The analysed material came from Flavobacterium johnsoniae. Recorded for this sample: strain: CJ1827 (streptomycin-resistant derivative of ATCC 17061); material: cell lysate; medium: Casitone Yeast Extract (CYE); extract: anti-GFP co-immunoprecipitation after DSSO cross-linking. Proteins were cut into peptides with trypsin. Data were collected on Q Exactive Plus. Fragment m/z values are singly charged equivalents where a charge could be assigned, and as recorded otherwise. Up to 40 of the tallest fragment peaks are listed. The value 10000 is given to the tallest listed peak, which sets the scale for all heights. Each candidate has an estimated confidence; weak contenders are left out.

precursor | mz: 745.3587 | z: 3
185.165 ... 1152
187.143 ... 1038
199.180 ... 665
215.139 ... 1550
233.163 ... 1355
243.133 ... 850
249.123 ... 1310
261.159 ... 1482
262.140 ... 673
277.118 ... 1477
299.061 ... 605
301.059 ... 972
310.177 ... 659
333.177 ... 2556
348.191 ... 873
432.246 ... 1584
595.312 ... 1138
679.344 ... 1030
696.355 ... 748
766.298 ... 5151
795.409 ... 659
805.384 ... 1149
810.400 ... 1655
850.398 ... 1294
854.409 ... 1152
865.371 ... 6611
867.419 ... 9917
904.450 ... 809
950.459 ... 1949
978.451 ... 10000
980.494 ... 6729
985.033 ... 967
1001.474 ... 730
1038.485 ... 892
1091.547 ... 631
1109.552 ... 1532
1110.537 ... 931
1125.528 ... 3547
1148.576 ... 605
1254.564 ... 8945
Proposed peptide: SEYRDDVLFELGNTYVADK
Match confidence: 0.99
Mods: none | Theoretical neutral mass: 2233.0539 Da | Precursor error: +0.2 ppm | Intensity explained: 83% | Backbone bonds with an ion: 12 of 18 | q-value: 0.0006 | Protein: Tetratricopeptide repeat-containing protein (SAMN05444388_10615, A0A1M5PRA7) | Species: Flavobacterium johnsoniae | Measured neutral mass: 2233.054 Da | Order taken from the database: S1-D6, D18-K19
Fragment assignments: b8 at 978.451, y8 at 867.419, b10 at 1254.564, y9 at 980.494, b7 at 865.371, b6 at 766.298, b9 at 1125.528, y3 at 333.177, a8 at 950.459, y7 at 810.400, y4 at 432.246, EL-28 internal at 215.139, y10 at 1109.552, LF internal at 261.159, FE internal at 277.118, LF-28 internal at 233.163, FE-28 internal at 249.123, y8-17 at 850.398, y5 at 595.312, EL internal at 243.133, y6 at 696.355, y2 at 262.140, y10-18 at 1091.547